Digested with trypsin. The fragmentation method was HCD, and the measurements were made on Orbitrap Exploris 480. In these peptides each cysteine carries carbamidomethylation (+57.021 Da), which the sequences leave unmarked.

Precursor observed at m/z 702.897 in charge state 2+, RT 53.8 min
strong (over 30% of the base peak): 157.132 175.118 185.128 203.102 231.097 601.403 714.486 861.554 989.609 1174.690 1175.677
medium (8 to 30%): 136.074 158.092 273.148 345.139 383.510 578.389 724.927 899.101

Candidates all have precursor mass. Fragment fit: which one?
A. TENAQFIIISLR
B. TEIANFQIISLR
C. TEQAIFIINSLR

Answer: A (TENAQFIIISLR). b and y ions matched: 8 for A, 4 for B and 3 for C.

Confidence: 0.99
Annotated peaks: 175.118 y1, 601.403 y5, 714.486 y6, 861.554 y7, 989.609 y8, 1174.690 y10, 231.097 b2, 345.139 b3, 158.092 y1-NH3, 203.102 a2